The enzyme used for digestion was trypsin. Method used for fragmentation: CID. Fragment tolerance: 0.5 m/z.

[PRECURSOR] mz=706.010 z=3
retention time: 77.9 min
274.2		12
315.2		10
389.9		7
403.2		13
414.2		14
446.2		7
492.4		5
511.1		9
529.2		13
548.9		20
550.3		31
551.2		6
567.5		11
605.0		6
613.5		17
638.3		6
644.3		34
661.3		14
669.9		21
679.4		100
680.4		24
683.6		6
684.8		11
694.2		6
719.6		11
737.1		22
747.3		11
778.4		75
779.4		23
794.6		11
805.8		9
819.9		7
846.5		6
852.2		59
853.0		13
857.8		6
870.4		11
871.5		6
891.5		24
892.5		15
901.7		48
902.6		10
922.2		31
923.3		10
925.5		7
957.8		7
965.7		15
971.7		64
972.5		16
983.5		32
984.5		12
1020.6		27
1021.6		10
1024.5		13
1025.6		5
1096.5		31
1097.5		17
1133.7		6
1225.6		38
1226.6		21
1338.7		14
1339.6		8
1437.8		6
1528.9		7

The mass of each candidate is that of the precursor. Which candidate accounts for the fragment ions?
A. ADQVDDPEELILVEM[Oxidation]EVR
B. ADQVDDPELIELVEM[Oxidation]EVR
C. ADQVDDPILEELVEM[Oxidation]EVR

B fits best.

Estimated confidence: 0.99
Annotated peaks: 274.2 (y2+), 403.2 (y3+), 550.3 (y4+), 679.4 (y5+), 778.4 (y6+), 389.9 (y6++), 891.5 (y7+), 446.2 (y7++), 1020.6 (y8+), 1133.7 (y9+), 567.5 (y9++), 737.1 (y12++), 794.6 (y13++), 852.2 (y14++), 901.7 (y15++), 965.7 (y16++), 315.2 (b3+), 414.2 (b4+), 529.2 (b5+), 644.3 (b6+), 870.4 (b8+), 983.5 (b9+), 492.4 (b9++), 1096.5 (b10+), 548.9 (b10++), 1225.6 (b11+), 613.5 (b11++), 1338.7 (b12+), 669.9 (b12++), 1437.8 (b13+), 719.6 (b13++), 922.2 (b16++), 971.7 (b17++), 551.2 (y4+ iso1), 680.4 (y5+ iso1), 779.4 (y6+ iso1), 871.5 (b8+ iso1), 892.5 (y7+ iso1), 984.5 (b9+ iso1), 1021.6 (y8+ iso1), 1097.5 (b10+ iso1), 1226.6 (b11+ iso1), 1339.6 (b12+ iso1)